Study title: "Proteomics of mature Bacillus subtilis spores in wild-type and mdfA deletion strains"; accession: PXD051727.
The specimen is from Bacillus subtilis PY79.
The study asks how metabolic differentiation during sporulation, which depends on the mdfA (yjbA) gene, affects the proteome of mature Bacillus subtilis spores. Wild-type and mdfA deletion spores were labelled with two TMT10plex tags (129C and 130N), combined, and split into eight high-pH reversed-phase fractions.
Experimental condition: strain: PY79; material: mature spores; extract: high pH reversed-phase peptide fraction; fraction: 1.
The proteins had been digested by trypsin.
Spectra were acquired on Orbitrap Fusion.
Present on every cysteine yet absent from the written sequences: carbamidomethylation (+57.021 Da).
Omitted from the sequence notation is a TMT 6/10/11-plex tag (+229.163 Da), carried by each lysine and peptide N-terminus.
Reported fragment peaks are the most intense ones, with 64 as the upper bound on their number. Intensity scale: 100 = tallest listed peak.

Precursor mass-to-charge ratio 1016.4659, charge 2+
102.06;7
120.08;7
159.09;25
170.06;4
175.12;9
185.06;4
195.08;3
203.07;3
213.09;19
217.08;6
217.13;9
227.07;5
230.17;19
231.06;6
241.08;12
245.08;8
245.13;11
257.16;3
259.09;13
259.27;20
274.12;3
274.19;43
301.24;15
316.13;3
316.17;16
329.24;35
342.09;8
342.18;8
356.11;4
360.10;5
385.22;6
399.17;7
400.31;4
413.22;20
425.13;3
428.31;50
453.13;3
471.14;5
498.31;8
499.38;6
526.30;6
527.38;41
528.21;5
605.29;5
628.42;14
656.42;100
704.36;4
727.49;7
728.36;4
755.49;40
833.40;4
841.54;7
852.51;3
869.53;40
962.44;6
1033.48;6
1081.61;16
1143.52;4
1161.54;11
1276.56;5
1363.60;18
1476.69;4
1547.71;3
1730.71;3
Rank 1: VVVEVNPDWEEDDEE (0.99)
Molecular formula: C85[13C]4H131N18[15N]O35
Backbone bonds with an ion: 7 of 14
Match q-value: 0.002
Source protein: Spore coat protein E (cotE, P14016)
Position in protein: 143-157
Measured neutral mass: 2030.917 Da
Specificity: one end was not made by the enzyme
Annotated peaks: 329.24: b1 | 428.31: b2 | 527.38: b3 | 656.42: b4 | 755.49: b5 | 869.53: b6 | 1081.61: b8 | 259.09: y2-H2O | 852.51: b6-NH3 | 301.24: a1 | 400.31: a2 | 499.38: a3 | 628.42: a4 | 727.49: a5 | 841.54: a6 | 203.07: internal DD-CO | 213.09: internal PD | 217.08: internal ED-CO | 227.07: internal ED-H2O | 231.06: internal DD | 245.08: internal ED | 316.13: internal WE | 342.09: internal EDD-H2O | 360.10: internal EDD | 399.17: internal PDW | 528.21: internal PDWE | 102.06: E immonium | 159.09: W immonium | 230.17: intact tag